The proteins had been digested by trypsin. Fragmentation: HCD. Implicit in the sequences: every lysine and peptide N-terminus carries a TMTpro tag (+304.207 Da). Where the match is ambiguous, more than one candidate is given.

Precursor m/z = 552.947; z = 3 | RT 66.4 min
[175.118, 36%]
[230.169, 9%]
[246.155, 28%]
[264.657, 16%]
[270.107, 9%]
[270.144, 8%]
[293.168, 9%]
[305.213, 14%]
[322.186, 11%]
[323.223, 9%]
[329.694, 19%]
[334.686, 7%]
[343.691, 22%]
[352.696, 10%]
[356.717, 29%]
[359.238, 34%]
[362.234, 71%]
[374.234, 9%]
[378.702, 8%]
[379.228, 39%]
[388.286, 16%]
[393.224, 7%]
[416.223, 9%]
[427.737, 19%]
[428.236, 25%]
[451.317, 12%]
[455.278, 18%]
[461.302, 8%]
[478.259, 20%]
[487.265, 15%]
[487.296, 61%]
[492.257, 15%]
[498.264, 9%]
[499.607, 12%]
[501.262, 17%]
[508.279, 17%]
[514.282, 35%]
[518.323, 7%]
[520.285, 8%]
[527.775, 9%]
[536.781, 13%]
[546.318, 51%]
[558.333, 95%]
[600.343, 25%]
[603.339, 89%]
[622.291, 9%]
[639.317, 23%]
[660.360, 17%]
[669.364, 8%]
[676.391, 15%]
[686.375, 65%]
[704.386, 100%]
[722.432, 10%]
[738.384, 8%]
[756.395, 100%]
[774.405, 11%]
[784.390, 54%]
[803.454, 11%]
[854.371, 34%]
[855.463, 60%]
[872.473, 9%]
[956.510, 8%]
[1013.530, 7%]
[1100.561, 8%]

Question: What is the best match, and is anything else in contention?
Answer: {"GPSGTVS[Phospho]EAQLAR": "confident, 99%"}

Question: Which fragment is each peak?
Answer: [(175.118, "y(1)+"), (246.155, "y(2)+"), (305.213, "tag ion"), (359.238, "y(3)+"), (362.234, "b(1)+"), (378.702, "y(7)-H3PO4++"), (428.236, "y(8)-H3PO4++"), (487.296, "y(4)+"), (518.323, "a(3)+"), (520.285, "precursor-H3PO4+++"), (546.318, "b(3)+"), (558.333, "y(5)+"), (603.339, "b(4)+"), (669.364, "y(6)-H2O+"), (676.391, "a(5)+"), (686.375, "b(5)-H2O+"), (704.386, "b(5)+"), (756.395, "y(7)-H3PO4+"), (803.454, "b(6)+"), (854.371, "y(7)+"), (855.463, "y(8)-H3PO4+"), (872.473, "b(7)-H3PO4+"), (956.510, "y(9)-H3PO4+"), (1013.530, "y(10)-H3PO4+"), (1100.561, "y(11)-H3PO4+")]

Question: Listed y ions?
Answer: y1, y2, y3, y4, y5 and y7.